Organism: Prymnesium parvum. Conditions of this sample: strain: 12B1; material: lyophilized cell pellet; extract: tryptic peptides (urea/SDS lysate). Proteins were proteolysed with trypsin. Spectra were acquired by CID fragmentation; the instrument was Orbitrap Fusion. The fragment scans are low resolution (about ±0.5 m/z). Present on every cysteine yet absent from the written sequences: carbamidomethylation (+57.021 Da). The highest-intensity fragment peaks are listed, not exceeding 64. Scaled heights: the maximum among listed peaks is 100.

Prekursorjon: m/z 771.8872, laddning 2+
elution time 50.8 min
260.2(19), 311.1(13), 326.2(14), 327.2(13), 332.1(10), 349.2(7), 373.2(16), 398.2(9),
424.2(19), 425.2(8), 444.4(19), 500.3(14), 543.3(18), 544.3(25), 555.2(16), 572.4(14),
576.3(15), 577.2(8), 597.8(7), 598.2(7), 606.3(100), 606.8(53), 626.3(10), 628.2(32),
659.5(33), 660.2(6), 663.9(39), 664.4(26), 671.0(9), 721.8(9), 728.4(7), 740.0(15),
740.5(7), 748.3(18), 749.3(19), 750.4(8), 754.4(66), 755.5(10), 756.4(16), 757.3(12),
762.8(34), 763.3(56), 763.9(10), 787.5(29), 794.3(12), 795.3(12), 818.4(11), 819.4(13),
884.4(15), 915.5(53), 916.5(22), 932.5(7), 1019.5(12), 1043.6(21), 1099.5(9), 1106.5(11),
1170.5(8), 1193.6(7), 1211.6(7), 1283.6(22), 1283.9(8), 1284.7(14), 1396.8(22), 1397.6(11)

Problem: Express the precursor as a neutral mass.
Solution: Result 1541.760 Da; calc: (m/z − 1.00728) × 2.

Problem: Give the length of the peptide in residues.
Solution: The peptide has 14 residues.

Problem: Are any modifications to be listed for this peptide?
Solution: None.

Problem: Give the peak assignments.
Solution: 260.2 = y2 +LK | 373.2 = y3 +I | 444.4 = y4 +A | 572.4 = y5 +Q | 659.5 = y6 +S | 787.5 = y7 +Q | 915.5 = y8 +Q | 1043.6 = y9 +Q | 1211.6 = y11 +PA | 606.3 = y11++ | 663.9 = y12++ +D | 332.1 = b3 +TDD | 500.3 = b5 +PA | 628.2 = b6 +Q | 756.4 = b7 +Q | 884.4 = b8 +Q | 1099.5 = b10 +SQ | 1170.5 = b11 +A | 1283.6 = b12 +I | 1396.8 = b13 +L | 1193.6 = y11-H2O | 728.4 = a7 | 763.3 = precursor-H2O++ | 916.5 = y8 isotope | 1397.6 = b13 isotope

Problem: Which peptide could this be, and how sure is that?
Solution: TDDPAQQQSQAILK
Estimated confidence: 0.99